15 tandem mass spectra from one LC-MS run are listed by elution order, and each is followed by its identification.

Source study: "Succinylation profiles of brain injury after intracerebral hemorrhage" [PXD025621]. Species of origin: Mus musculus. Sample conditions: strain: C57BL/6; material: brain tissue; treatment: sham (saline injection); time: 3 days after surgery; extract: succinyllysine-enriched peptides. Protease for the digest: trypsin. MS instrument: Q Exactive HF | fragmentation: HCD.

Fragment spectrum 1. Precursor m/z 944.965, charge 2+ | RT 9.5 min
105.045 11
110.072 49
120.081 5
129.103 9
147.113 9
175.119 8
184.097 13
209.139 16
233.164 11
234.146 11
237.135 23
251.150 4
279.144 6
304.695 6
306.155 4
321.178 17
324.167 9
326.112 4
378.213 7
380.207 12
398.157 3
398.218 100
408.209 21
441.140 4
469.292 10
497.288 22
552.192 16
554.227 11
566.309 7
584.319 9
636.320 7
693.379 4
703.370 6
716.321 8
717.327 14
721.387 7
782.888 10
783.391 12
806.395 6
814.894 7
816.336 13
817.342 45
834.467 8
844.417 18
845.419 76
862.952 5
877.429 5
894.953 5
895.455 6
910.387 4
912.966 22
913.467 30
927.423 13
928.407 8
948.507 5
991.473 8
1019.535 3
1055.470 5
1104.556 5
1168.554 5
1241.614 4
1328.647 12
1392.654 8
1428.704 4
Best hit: FIHVSHLNASM(ox)K(succ)SSSK - very high
Matched peaks: 147.11 is y1, 234.15 is y2, 321.18 is y3, 408.21 is y4, 636.32 is y5, 1055.47 is y9, 1168.55 is y10, 1392.65 is y12, 814.89 is y14^2+, 398.22 is b3, 497.29 is b4, 584.32 is b5, 721.39 is b6, 834.47 is b7, 948.51 is b8, 1019.54 is b9, 129.10 is y1-H2O, 806.40 is y7-CH4SO, 877.43 is y8-CH4SO, 991.47 is y9-CH4SO, 1104.56 is y10-CH4SO, 1241.61 is y11-CH4SO, 1328.65 is y12-CH4SO, 782.89 is y14-CH4SO^2+, 380.21 is b3-H2O, 566.31 is b5-H2O, 703.37 is b6-H2O, 233.16 is a2, 469.29 is a4, 912.97 is p-CH4SO^2+, 306.16 is int. HVS-H2O, 324.17 is int. HVS, 110.07 is imm. H, 120.08 is imm. F, 783.39 is y14-CH4SO^2+ isotope, 913.47 is p-CH4SO^2+ isotope

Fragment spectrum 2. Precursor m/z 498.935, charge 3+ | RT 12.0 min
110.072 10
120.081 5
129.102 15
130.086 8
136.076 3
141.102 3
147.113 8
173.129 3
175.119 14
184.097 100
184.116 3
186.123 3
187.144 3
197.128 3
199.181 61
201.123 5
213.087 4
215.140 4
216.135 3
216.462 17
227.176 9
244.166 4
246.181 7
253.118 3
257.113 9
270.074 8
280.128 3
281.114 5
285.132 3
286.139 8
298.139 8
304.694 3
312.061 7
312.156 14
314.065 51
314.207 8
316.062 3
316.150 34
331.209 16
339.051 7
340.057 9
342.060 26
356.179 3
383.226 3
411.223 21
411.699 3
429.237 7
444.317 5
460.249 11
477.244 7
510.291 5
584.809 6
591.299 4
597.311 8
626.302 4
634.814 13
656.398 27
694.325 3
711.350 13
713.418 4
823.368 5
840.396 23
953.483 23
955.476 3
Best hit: IISK(succ)IENHEGVR - very high
Matched peaks: 175.12 is y1, 331.21 is y3, 460.25 is y4, 597.31 is y5, 711.35 is y6, 356.18 is y6^2+, 840.40 is y7, 953.48 is y8, 477.24 is y8^2+, 591.30 is y9^2+, 634.81 is y10^2+, 227.18 is b2, 314.21 is b3, 694.33 is y6-NH3, 823.37 is y7-NH3, 411.70 is y7-H2O^2+, 626.30 is y10-NH3^2+, 199.18 is a2, 286.14 is int. EGV, 411.22 is int. ISK(succ)-H2O, 429.24 is int. ISK(succ), 110.07 is imm. H

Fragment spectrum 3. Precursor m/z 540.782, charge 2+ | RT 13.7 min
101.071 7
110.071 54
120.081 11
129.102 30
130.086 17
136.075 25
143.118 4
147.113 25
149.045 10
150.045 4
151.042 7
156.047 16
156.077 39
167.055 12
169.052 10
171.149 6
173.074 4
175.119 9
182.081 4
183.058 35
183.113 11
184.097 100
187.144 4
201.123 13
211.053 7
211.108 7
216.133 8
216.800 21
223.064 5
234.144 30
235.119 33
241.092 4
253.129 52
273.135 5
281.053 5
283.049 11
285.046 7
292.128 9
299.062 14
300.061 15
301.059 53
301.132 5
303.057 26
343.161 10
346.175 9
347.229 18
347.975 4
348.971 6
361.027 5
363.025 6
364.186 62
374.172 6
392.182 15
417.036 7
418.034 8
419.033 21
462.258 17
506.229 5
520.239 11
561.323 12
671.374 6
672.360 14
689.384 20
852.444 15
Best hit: K(succ)YQVDLSK - very high
Matched peaks: 147.11 is y1, 234.14 is y2, 347.23 is y3, 462.26 is y4, 561.32 is y5, 689.38 is y6, 852.44 is y7, 392.18 is b2, 520.24 is b3, 129.10 is y1-H2O, 130.09 is y1-NH3, 216.13 is y2-H2O, 671.37 is y6-H2O, 672.36 is y6-NH3, 374.17 is b2-H2O, 201.12 is a1, 364.19 is a2, 343.16 is int. QVD, 101.07 is imm. Q, 136.08 is imm. Y

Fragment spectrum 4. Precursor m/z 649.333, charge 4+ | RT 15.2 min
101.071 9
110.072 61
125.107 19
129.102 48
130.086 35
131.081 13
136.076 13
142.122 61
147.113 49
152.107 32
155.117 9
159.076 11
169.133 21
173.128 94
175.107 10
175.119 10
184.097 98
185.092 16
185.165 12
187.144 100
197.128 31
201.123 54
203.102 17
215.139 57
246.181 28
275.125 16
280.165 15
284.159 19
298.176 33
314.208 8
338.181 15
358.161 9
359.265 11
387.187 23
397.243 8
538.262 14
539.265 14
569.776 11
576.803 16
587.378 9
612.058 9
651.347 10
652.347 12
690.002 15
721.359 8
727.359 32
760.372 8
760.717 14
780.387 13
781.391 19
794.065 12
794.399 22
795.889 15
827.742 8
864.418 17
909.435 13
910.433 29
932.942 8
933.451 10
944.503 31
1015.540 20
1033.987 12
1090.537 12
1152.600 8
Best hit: LTTVLTTHHHWDHAGGNEK(succ)LVK - very high
Matched peaks: 147.11 is y1, 246.18 is y2, 359.27 is y3, 587.38 is y4, 944.50 is y8, 1015.54 is y9, 1152.60 is y10, 576.80 is y10^2+, 727.36 is y12^2+, 795.89 is y13^2+, 864.42 is y14^2+, 932.94 is y15^2+, 1033.99 is y17^2+, 1090.54 is y18^2+, 760.37 is y19^3+, 794.07 is y20^3+, 827.74 is y21^3+, 215.14 is b2, 129.10 is y1-H2O, 130.09 is y1-NH3, 197.13 is b2-H2O, 298.18 is b3-H2O, 397.24 is b4-H2O, 781.39 is b13-H2O^2+, 187.14 is a2, 173.13 is int. TV-CO, 175.11 is int. TT-CO, 185.09 is int. TT-H2O, 201.12 is int. TV, 203.10 is int. TT, 275.13 is int. HH, 314.21 is int. TVL, 358.16 is int. EK(succ), 110.07 is imm. H, 794.40 is y20^3+ isotope, 933.45 is y15^2+ isotope

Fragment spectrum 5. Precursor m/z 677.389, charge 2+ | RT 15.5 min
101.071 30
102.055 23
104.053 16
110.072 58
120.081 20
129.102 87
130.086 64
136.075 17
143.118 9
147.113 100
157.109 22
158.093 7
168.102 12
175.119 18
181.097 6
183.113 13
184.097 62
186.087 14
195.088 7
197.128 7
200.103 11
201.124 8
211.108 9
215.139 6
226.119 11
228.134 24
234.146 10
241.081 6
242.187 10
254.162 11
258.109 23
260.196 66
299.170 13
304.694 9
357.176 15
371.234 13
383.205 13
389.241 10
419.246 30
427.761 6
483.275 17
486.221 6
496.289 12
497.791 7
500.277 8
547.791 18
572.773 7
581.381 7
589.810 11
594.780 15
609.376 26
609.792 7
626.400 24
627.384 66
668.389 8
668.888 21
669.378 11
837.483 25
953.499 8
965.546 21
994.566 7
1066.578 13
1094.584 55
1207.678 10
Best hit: RPEILK(succ)QEIK - very high
Matched peaks: 147.11 is y1, 260.20 is y2, 389.24 is y3, 254.16 is b2, 383.21 is b3, 496.29 is b4, 609.38 is b5, 837.48 is b6, 419.25 is b6^2+, 965.55 is b7, 483.28 is b7^2+, 1094.58 is b8, 547.79 is b8^2+, 1207.68 is b9, 129.10 is y1-H2O, 130.09 is y1-NH3, 242.19 is y2-H2O, 371.23 is y3-H2O, 500.28 is y4-NH3, 581.38 is a5, 668.39 is p-H2O^2+, 258.11 is int. QE, 357.18 is int. K(succ)Q, 486.22 is int. K(succ)QE, 101.07 is imm. Q, 102.06 is imm. E

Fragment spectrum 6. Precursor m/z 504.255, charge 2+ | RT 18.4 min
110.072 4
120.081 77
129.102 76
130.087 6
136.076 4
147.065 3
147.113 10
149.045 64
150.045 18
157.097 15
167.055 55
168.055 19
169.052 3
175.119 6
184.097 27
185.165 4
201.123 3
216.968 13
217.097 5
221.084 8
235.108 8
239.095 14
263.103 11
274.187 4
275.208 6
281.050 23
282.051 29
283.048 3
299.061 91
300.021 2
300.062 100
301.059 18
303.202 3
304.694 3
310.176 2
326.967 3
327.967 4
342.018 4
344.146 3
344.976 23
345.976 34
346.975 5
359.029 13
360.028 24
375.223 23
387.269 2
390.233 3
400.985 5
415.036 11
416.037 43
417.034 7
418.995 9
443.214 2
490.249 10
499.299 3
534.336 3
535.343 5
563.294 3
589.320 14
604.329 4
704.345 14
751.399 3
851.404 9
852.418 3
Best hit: GVFDVDK(succ)K - very high
Matched peaks: 147.11 is y1, 375.22 is y2, 490.25 is y3, 589.32 is y4, 704.35 is y5, 157.10 is b2, 130.09 is y1-NH3, 129.10 is a2, 443.21 is int. VDK(succ), 120.08 is imm. F

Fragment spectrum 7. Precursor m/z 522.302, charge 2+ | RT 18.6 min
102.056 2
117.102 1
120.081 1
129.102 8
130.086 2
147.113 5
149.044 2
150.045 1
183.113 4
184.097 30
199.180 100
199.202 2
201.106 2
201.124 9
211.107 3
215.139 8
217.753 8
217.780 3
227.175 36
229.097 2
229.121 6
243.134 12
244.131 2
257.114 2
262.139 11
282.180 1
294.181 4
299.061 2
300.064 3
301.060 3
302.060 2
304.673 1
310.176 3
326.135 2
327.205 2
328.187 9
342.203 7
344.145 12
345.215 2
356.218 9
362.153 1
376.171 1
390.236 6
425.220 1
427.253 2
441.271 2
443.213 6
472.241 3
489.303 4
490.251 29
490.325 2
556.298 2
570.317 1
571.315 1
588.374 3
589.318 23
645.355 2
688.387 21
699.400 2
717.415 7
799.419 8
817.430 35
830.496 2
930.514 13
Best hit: ILEVVK(succ)DK - very high
Matched peaks: 147.11 is y1, 262.14 is y2, 490.25 is y3, 589.32 is y4, 688.39 is y5, 817.43 is y6, 930.51 is y7, 227.18 is b2, 356.22 is b3, 129.10 is y1-H2O, 130.09 is y1-NH3, 244.13 is y2-H2O, 472.24 is y3-H2O, 799.42 is y6-H2O, 199.18 is a2, 201.12 is int. EV-CO, 211.11 is int. EV-H2O, 215.14 is int. LE-CO, 229.12 is int. EV, 243.13 is int. LE, 328.19 is int. VK(succ), 342.20 is int. LEV, 344.15 is int. K(succ)D, 427.25 is int. VVK(succ), 441.27 is int. LEVV, 443.21 is int. VK(succ)D, 556.30 is int. EVVK(succ), 102.06 is imm. E

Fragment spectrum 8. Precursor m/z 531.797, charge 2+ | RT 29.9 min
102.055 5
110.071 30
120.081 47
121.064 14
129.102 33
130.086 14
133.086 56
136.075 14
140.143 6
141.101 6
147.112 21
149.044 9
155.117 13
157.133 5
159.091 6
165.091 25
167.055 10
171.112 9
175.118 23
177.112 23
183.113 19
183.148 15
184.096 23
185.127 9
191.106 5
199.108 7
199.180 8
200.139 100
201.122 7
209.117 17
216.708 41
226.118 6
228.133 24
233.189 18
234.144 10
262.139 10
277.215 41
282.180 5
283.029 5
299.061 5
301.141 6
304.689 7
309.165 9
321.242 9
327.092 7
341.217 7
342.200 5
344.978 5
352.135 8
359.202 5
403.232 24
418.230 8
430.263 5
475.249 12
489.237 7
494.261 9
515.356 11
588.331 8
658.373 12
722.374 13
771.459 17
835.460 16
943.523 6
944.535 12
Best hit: NLLK(succ)M(ox)LSK - very high
Matched peaks: 147.11 is y1, 234.14 is y2, 494.26 is y4, 722.37 is y5, 835.46 is y6, 418.23 is y6^2+, 228.13 is b2, 341.22 is b3, 129.10 is y1-H2O, 130.09 is y1-NH3, 430.26 is y4-CH4SO, 658.37 is y5-CH4SO, 771.46 is y6-CH4SO, 200.14 is a2, 489.24 is int. LK(succ)M(ox)

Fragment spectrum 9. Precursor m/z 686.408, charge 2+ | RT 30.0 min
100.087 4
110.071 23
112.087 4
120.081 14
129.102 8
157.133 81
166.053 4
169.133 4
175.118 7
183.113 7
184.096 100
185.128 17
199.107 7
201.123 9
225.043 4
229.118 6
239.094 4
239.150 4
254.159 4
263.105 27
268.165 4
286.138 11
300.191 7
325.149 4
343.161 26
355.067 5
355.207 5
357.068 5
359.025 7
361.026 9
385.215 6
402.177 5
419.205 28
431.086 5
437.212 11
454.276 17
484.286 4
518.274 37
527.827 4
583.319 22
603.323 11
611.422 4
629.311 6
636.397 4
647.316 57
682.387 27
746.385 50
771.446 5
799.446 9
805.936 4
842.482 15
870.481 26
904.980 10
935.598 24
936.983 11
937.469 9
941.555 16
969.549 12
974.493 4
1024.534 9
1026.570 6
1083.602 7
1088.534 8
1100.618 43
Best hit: K(succ)AHPNLPILIR - high
Matched peaks: 175.12 is y1, 611.42 is y5, 935.60 is y8, 437.21 is b3, 419.21 is b3-H2O, 201.12 is a1, 110.07 is imm. H, 112.09 is imm. R-NH3

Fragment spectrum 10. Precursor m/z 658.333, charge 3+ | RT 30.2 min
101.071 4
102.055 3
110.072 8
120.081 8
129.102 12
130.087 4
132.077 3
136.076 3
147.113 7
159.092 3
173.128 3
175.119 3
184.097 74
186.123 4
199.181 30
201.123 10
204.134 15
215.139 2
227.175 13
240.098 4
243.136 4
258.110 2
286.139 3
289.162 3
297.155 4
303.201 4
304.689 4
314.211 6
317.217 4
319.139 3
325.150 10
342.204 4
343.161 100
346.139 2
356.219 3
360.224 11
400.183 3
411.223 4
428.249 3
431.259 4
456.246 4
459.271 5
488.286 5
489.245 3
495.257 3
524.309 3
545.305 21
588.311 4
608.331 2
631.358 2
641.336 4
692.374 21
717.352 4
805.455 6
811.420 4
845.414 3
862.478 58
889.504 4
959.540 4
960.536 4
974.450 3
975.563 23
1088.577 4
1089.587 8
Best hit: LK(succ)SIEQSIEQEEGLNR - high
Matched peaks: 175.12 is y1, 289.16 is y2, 459.27 is y4, 588.31 is y5, 717.35 is y6, 845.41 is y7, 974.45 is y8, 342.20 is b2, 411.22 is b3-H2O, 524.31 is b4-H2O, 314.21 is a2, 101.07 is imm. Q, 102.06 is imm. E

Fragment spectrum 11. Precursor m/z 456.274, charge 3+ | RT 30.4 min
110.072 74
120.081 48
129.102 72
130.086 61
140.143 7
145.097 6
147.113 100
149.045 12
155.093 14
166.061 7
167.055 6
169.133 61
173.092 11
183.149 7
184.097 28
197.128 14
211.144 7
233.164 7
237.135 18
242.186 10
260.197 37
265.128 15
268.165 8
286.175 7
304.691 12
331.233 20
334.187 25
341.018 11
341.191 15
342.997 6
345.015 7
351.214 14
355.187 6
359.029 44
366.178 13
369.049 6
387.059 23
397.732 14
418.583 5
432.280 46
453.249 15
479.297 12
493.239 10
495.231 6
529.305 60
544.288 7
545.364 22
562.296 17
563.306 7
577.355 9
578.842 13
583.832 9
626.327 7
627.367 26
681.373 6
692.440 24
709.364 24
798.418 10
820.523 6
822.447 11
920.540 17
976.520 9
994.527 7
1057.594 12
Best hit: IPVHK(succ)FITALK - very high
Matched peaks: 147.11 is y1, 260.20 is y2, 331.23 is y3, 432.28 is y4, 545.36 is y5, 692.44 is y6, 920.54 is y7, 1057.59 is y8, 529.31 is y8^2+, 578.84 is y9^2+, 627.37 is y10^2+, 418.58 is y10^3+, 211.14 is b2, 822.45 is b6, 129.10 is y1-H2O, 130.09 is y1-NH3, 242.19 is y2-H2O, 183.15 is a2, 145.10 is int. TA-CO, 169.13 is int. PV-CO, 173.09 is int. TA, 197.13 is int. PV, 237.14 is int. VH, 268.17 is int. ITA-H2O, 286.18 is int. ITA, 334.19 is int. PVH, 366.18 is int. HK(succ), 562.30 is int. PVHK(succ), 626.33 is int. HK(succ)FI, 709.36 is int. PVHK(succ)F, 110.07 is imm. H, 120.08 is imm. F

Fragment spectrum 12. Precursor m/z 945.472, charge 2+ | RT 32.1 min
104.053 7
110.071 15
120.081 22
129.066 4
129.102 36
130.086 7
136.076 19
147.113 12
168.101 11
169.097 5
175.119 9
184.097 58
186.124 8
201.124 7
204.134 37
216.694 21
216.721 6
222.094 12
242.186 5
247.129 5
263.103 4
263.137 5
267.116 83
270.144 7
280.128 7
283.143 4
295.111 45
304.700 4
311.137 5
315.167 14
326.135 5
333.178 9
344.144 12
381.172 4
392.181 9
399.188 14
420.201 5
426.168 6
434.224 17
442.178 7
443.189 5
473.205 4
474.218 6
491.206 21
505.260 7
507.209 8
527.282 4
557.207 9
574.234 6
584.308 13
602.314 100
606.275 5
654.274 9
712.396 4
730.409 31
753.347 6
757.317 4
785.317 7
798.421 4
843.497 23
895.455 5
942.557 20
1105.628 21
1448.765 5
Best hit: MYFDK(succ)YVLKPATEGK - very high
Matched peaks: 147.11 is y1, 204.13 is y2, 333.18 is y3, 434.22 is y4, 505.26 is y5, 602.31 is y6, 730.41 is y7, 843.50 is y8, 942.56 is y9, 1105.63 is y10, 1448.77 is y12, 798.42 is y13^2+, 295.11 is b2, 442.18 is b3, 557.21 is b4, 785.32 is b5, 129.10 is y1-H2O, 130.09 is y1-NH3, 186.12 is y2-H2O, 315.17 is y3-H2O, 584.31 is y6-H2O, 712.40 is y7-H2O, 267.12 is a2, 757.32 is a5, 169.10 is int. PA, 242.19 is int. LK, 263.10 is int. FD, 263.14 is int. YV, 270.14 is int. PAT, 283.14 is int. YF-CO, 311.14 is int. YF, 344.14 is int. DK(succ), 392.18 is int. K(succ)Y, 399.19 is int. PATE, 426.17 is int. YFD, 507.21 is int. DK(succ)Y, 606.28 is int. DK(succ)YV, 654.27 is int. YFDK(succ), 104.05 is imm. M, 120.08 is imm. F, 136.08 is imm. Y

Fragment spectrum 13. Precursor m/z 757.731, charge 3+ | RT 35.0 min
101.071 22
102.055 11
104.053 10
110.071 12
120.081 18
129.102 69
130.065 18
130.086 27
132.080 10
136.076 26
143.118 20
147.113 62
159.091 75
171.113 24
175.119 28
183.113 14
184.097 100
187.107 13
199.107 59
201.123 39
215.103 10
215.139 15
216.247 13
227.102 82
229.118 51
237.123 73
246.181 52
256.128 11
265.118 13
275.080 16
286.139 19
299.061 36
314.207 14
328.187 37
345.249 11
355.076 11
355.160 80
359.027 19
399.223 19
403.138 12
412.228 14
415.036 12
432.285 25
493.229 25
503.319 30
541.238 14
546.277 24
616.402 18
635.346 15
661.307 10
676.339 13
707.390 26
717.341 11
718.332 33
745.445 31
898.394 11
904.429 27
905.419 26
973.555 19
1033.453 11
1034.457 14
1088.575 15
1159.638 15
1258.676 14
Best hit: IDVAVNC(cam)AGIAVAIK(succ)TYHQK - high
Matched peaks: 147.11 is y1, 412.23 is y3, 676.34 is y5, 1088.58 is y8, 1258.68 is y10, 229.12 is b2, 328.19 is b3, 399.22 is b4, 129.10 is y1-H2O, 130.09 is y1-NH3, 201.12 is a2, 101.07 is imm. Q, 110.07 is imm. H, 136.08 is imm. Y

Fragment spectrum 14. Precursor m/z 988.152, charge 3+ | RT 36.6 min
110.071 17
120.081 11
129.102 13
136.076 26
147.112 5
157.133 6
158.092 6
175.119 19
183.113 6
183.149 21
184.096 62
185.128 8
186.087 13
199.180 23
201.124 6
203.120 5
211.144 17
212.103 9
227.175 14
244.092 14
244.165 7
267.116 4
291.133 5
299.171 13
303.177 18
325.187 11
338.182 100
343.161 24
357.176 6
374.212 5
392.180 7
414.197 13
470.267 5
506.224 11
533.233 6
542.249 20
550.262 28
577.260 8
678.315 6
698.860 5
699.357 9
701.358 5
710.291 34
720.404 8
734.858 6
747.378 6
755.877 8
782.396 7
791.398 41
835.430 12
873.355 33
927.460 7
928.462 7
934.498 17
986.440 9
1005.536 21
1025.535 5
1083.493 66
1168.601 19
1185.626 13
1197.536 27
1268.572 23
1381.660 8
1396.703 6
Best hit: IIENLHDVAYK(succ)NALANPLYC(cam)PDYR - very high
Matched peaks: 175.12 is y1, 338.18 is y2, 550.26 is y4, 710.29 is y5, 873.36 is y6, 986.44 is y7, 1083.49 is y8, 542.25 is y8^2+, 1197.54 is y9, 1268.57 is y10, 1381.66 is y11, 227.18 is b2, 720.40 is b6, 835.43 is b7, 934.50 is b8, 1005.54 is b9, 1168.60 is b10, 1396.70 is b11, 698.86 is b11^2+, 755.88 is b12^2+, 791.40 is b13^2+, 158.09 is y1-NH3, 533.23 is y4-NH3, 782.40 is b13-H2O^2+, 199.18 is a2, 157.13 is int. AL-CO, 183.15 is int. PL-CO, 185.13 is int. AL, 186.09 is int. NA, 211.14 is int. PL, 212.10 is int. NP, 244.09 is int. EN, 299.17 is int. NAL, 325.19 is int. NPL, 343.16 is int. K(succ)N, 357.18 is int. IEN, 392.18 is int. YK(succ), 414.20 is int. K(succ)NA, 506.22 is int. YK(succ)N, 577.26 is int. AYK(succ)N, 110.07 is imm. H, 136.08 is imm. Y, 699.36 is b11^2+ isotope

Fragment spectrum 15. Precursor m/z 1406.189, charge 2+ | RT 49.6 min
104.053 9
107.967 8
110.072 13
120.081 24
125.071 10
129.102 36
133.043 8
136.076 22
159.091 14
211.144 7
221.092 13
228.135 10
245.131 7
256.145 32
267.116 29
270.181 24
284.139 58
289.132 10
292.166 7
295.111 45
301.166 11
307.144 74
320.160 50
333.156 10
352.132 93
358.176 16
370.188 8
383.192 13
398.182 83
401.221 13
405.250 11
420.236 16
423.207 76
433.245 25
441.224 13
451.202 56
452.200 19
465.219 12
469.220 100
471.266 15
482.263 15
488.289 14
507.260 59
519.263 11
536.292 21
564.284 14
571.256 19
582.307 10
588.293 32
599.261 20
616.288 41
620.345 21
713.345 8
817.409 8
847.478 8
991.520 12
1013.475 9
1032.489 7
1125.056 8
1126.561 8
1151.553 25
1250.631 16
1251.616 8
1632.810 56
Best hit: MYGVLPWNAFPGK(succ)VC(cam)GSNLLSIC(cam)K - very high
Matched peaks: 307.14 is y2, 507.26 is y4, 620.35 is y5, 847.48 is y7, 991.52 is y9, 1151.55 is y10, 1250.63 is y11, 1632.81 is y14, 295.11 is b2, 352.13 is b3, 451.20 is b4, 564.28 is b5, 1032.49 is b9, 129.10 is y1-H2O, 289.13 is y2-H2O, 267.12 is a2, 423.21 is a4, 536.29 is a5, 270.18 is int. GVL, 320.16 is int. YGV, 333.16 is int. NAF, 383.19 is int. PGK(succ), 398.18 is int. PWN, 433.25 is int. YGVL, 469.22 is int. PWNA, 482.26 is int. PGK(succ)V, 616.29 is int. PWNAF, 713.35 is int. PWNAFP, 104.05 is imm. M, 120.08 is imm. F, 133.04 is imm. C(cam), 136.08 is imm. Y, 159.09 is imm. W